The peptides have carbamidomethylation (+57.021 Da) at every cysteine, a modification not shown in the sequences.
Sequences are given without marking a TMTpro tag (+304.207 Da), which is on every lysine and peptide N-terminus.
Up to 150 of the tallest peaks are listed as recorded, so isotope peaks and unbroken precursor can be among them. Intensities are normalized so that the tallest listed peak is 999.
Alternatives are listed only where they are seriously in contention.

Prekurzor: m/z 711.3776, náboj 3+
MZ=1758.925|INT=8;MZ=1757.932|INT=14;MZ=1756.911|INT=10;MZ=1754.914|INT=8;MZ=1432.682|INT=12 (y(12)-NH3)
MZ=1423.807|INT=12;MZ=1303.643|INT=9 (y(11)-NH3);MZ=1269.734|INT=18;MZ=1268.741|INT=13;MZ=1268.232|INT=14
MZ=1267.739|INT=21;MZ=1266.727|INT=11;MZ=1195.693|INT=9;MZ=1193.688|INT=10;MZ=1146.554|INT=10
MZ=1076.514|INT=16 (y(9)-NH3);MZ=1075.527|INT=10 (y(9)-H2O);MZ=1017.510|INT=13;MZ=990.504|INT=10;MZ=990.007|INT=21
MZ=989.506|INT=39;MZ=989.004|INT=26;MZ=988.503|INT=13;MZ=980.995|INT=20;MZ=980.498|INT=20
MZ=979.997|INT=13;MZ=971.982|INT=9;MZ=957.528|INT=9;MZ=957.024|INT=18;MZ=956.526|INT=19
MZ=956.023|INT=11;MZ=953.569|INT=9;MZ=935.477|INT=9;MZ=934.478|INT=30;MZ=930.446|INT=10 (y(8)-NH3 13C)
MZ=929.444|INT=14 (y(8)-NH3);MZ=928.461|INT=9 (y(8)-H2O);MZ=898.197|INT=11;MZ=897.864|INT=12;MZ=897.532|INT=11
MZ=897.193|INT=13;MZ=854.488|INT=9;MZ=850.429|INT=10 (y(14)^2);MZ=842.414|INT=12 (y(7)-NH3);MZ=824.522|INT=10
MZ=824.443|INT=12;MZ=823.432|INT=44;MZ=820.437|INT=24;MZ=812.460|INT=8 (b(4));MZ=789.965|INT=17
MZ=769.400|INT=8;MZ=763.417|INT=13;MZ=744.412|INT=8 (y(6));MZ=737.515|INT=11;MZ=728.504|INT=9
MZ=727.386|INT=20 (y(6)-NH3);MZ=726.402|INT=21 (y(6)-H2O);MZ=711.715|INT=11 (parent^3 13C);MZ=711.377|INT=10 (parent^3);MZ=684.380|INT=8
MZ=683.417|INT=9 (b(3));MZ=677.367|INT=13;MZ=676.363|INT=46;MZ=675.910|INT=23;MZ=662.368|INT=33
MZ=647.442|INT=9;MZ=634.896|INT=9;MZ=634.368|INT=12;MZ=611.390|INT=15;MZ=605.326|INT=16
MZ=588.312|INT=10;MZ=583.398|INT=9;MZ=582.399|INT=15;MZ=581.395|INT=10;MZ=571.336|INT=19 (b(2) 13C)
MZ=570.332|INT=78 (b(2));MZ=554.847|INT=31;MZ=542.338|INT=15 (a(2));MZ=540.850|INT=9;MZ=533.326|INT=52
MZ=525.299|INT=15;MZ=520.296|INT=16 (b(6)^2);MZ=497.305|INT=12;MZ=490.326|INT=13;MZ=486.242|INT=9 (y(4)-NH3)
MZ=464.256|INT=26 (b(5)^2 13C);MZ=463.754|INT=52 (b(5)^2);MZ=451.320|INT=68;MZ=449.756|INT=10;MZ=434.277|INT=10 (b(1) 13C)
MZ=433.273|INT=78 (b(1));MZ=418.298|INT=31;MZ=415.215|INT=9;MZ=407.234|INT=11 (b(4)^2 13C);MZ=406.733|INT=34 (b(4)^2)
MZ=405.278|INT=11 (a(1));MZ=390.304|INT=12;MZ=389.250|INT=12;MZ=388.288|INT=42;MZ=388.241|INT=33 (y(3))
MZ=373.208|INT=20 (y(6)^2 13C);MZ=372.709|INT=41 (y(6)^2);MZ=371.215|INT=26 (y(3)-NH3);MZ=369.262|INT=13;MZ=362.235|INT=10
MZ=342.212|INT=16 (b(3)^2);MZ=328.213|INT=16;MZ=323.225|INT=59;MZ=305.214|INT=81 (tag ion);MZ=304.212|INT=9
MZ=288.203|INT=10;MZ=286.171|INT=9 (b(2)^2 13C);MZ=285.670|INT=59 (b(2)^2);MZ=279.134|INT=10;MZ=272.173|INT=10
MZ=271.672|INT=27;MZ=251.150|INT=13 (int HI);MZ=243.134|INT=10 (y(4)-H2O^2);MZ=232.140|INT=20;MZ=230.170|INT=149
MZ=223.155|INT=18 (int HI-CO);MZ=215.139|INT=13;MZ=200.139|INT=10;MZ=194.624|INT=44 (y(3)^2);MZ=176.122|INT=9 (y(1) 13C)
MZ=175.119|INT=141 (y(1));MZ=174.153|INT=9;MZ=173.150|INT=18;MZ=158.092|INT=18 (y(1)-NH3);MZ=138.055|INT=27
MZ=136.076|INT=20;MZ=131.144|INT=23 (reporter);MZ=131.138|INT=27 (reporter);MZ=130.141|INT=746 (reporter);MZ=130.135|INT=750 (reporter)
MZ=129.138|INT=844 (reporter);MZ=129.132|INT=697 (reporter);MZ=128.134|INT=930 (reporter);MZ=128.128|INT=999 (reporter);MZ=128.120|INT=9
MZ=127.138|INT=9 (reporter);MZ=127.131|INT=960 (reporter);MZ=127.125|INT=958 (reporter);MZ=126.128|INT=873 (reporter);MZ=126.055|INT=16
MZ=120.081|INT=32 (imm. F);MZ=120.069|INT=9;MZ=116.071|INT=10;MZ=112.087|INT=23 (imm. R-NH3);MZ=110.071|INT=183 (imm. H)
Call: QHIENLFSDLQDGRR, high
Modifications: only the fixed ones
Formula: C85[13C]7H147N27[15N]2O29
Precursor error: +0.7 ppm
Share of listed intensity explained: 85%
Bond coverage: 9 of 14
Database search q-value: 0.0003
Observed mass: 2131.111 Da

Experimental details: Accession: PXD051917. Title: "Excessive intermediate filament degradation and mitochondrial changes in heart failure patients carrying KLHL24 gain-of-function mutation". Sample from Homo sapiens. Protease used: trypsin. Fragmentation was carried out by HCD, with Orbitrap Exploris 480 as the instrument.